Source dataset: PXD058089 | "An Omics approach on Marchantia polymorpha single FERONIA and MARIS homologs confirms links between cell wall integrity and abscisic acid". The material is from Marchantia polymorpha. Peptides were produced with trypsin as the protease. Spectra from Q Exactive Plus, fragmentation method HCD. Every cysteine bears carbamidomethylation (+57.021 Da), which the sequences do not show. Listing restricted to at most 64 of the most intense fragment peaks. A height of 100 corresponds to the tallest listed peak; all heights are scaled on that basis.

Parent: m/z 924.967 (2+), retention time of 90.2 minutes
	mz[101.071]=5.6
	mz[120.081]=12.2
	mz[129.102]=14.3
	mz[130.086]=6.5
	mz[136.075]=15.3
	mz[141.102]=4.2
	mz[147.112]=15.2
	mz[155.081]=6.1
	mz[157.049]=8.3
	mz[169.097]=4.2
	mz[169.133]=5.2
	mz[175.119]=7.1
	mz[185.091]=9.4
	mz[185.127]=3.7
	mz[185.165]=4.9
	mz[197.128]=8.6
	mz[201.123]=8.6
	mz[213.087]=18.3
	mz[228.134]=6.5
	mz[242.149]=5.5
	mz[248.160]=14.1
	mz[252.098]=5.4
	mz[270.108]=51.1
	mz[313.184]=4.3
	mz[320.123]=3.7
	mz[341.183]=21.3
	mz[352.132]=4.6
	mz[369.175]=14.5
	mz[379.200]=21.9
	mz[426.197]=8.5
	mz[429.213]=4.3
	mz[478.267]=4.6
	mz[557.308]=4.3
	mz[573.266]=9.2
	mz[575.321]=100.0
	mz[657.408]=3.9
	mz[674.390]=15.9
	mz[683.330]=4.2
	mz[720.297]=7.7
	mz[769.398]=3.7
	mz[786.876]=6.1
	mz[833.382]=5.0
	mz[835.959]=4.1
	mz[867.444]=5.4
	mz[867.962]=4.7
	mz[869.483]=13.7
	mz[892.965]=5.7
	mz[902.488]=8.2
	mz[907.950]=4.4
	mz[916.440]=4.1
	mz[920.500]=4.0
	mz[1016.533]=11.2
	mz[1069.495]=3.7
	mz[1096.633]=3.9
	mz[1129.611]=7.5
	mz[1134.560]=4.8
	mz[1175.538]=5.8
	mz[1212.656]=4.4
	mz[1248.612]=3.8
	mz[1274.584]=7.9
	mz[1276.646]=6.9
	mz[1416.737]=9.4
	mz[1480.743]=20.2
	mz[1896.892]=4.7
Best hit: DPGVGFM[Oxidation]LNEVVPVMTK (confidence 99%)
Calculated monoisotopic mass: 1847.9161 Da
Matched intensity: 76%
Bond coverage: 15 of 16
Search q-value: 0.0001
Precursor neutral mass: 1847.919 Da
Peak assignments:
* 575.321 = y5
* 270.108 = b3
* 379.200 = y3
* 341.183 = a4
* 1480.743 = y13
* 213.087 = b2
* 674.390 = y6
* 147.112 = y1
* 369.175 = b4
* 129.102 = y1-H2O
* 248.160 = y2
* 120.081 = F immonium
* 1016.533 = y9
* 185.091 = a2
* 573.266 = b6
* 197.128 = int VP
* 426.197 = b5
* 902.488 = y8
* 1274.584 = b12
* 720.297 = b7
* 1129.611 = y10
* 1276.646 = y11
* 228.134 = int LN
* 130.086 = y1-NH3
* 155.081 = int PG
* 1175.538 = b11
* 892.965 = precursor-CH4SO 2+
* 867.444 = y16 2+
* 252.098 = b3-H2O
* 169.133 = int VP-CO
* 833.382 = b8
* 352.132 = int GFM[Oxidation]
* 478.267 = y4
* 1212.656 = y11-CH4SO
* 557.308 = y5-H2O
* 429.213 = int PVMT
* 916.440 = precursor-NH3 2+